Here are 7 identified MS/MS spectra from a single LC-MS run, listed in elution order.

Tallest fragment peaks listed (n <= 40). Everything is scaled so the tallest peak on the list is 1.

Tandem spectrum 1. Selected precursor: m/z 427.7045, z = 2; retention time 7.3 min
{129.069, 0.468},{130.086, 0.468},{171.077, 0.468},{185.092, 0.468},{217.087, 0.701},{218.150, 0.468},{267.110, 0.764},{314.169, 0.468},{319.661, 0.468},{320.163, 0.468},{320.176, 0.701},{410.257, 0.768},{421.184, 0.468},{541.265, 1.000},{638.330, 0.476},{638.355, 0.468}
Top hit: TDPGHEAK, probability 0.90
Share of listed intensity explained: 37% | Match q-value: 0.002 | Neutral mass: 853.394 Da
Fragment ions:
mz,ion
130.086,y1-NH3
218.150,y2
319.661,y6²⁺
421.184,internal PGHE
541.265,y5
638.330,y6

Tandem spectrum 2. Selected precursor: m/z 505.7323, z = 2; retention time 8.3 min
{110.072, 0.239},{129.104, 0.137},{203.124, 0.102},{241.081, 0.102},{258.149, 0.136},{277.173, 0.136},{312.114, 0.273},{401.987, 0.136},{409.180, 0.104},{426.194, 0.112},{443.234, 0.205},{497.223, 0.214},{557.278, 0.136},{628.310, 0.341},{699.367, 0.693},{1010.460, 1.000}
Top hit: C[+71.0371]HAANPNGR, probability 0.90
Neutral mass: 1009.450 Da
Fragment ions:
mz,ion
110.072,Imm-H
312.114,b2
443.234,y4
497.223,p-NH3²⁺
557.278,y5
628.310,y6
699.367,y7
1010.460,p

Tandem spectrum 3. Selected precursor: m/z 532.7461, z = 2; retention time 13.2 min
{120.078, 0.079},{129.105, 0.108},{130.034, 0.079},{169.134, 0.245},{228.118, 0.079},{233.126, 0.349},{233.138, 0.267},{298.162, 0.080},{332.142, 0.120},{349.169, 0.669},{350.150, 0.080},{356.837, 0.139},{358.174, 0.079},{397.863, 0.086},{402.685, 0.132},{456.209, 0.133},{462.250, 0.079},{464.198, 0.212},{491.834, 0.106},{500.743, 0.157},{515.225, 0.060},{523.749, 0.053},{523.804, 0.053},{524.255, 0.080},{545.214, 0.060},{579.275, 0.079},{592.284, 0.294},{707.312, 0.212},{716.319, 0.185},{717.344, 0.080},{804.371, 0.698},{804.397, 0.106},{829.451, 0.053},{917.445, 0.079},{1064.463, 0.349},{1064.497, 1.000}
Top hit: M[+15.9949]LPDKDC[+71.0371]R, probability 0.90
Neutral mass: 1063.478 Da
Fragment ions:
mz,ion
332.142,y2-NH3
349.169,y2
350.150,b6-NH3²⁺
358.174,b3
402.685,y6²⁺
456.209,internal PDKD
464.198,y3
500.743,p-CH4SO²⁺
523.749,p-H2O²⁺
592.284,y4
707.312,y5
716.319,b6
804.371,y6
917.445,y7

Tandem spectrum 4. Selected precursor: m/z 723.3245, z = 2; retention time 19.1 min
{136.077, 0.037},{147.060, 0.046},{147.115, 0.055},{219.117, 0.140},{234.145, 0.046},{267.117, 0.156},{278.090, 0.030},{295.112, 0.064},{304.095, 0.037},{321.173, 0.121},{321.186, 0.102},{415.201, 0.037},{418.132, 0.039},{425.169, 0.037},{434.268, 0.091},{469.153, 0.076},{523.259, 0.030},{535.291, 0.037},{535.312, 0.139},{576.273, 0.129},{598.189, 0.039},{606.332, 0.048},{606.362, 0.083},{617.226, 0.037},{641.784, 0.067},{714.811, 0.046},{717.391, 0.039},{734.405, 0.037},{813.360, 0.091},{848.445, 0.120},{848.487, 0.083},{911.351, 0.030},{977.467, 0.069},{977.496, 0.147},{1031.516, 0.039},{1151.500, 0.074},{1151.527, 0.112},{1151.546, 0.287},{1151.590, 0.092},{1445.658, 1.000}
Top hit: YMC[+71.0371]ENQATISSK, probability 0.90
Neutral mass: 1444.634 Da
Fragment ions:
mz,ion
136.077,Imm-Y
147.115,y1
234.145,y2
267.117,a2
295.112,b2
321.173,y3
434.268,y4
469.153,b3
535.312,y5
576.273,y10²⁺
598.189,b4
641.784,y11²⁺
714.811,p-NH3²⁺
717.391,y7-NH3
734.405,y7
848.445,y8
911.351,b7
977.496,y9
1151.527,y10

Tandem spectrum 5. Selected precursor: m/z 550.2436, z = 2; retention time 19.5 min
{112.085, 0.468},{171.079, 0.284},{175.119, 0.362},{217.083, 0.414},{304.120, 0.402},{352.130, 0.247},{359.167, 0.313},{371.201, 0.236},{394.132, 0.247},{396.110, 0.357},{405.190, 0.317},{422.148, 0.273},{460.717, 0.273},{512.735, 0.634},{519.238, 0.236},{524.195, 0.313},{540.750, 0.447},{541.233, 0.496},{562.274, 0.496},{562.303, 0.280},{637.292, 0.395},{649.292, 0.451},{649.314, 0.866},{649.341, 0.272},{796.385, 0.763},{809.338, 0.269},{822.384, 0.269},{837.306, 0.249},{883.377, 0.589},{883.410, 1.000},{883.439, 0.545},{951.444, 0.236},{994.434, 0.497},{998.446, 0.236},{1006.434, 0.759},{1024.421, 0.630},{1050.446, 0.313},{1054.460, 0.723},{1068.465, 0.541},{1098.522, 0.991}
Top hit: TDSFSC[+71.0371]NVR, probability 0.90
Neutral mass: 1098.473 Da
Fragment ions:
mz,ion
175.119,y1
217.083,b2
304.120,b3
371.201,y3-NH3
541.233,p-H2O²⁺
562.274,y4
649.314,y5
796.385,y6
883.410,y7
998.446,y8

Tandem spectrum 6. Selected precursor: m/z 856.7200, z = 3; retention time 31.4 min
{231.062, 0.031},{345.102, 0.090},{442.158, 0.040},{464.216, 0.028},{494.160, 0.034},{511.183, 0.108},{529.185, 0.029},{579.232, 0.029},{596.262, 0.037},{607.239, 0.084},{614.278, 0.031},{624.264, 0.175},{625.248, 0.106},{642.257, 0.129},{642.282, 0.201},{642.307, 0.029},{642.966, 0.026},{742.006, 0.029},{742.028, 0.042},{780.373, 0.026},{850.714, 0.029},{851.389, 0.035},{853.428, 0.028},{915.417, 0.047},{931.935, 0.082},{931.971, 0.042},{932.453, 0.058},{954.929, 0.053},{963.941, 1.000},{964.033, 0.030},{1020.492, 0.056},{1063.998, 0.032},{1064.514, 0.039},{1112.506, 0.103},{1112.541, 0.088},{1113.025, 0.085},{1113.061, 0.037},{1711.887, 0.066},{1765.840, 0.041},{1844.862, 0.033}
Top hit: DDNPSLPPFERPEAEAM[+15.9949]C[+71.0371]TSFK, probability 0.90
Neutral mass: 2567.138 Da
Fragment ions:
mz,ion
231.062,b2
345.102,b3
442.158,b4
511.183,b5-H2O
529.185,b5
614.278,a6
624.264,b6-H2O
625.248,b6-NH3
642.257,y11-NH3²⁺
642.282,b6
850.714,p-H2O³⁺
915.417,y15²⁺
954.929,y16-H2O²⁺
963.941,y16²⁺
1020.492,y17²⁺
1063.998,y18²⁺
1112.506,b10
1112.541,y19²⁺

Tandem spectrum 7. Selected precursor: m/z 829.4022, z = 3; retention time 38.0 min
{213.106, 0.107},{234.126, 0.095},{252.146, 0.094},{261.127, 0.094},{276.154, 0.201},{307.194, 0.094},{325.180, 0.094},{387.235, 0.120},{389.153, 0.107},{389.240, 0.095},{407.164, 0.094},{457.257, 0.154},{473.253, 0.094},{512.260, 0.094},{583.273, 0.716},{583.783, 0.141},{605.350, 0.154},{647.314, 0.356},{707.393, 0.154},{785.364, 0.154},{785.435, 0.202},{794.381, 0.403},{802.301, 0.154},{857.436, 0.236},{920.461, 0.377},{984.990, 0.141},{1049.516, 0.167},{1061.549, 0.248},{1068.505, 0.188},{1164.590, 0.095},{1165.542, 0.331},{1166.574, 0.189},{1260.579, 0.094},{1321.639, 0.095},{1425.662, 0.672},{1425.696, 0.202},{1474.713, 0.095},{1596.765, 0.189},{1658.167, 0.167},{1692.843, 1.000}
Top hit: LFQEEFPGIPYPPDAAVEC[+71.0371]HR, probability 0.90
Neutral mass: 2485.185 Da
Fragment ions:
mz,ion
261.127,internal PY
583.273,y10²⁺
647.314,b5
785.364,y6
794.381,b6
920.461,y16²⁺
984.990,y17²⁺
1049.516,y18²⁺
1061.549,b9
1068.505,y9
1165.542,y10
1321.639,b11
1425.662,y12
1692.843,y15

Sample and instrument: In terms of species, the sample is from Mus musculus. The study profiles the extracellular matrix proteome of mouse molar periodontal ligament and how it changes under mechanical loading. Orthodontic tooth movement was induced with a coil spring for 14 days, the contralateral molar served as control, and the mesial (compression) and distal (tension) sides of the ligament were laser-microdissected and analysed separately. Conditions of this sample: strain: C57BL/6J; material: periodontal ligament, mesial side (compression); treatment: orthodontic tooth movement (Ni-Ti coil spring, 25 gf); time: 14 days. Protease: trypsin. The mass spectrometer used for acquisition was TripleTOF 5600.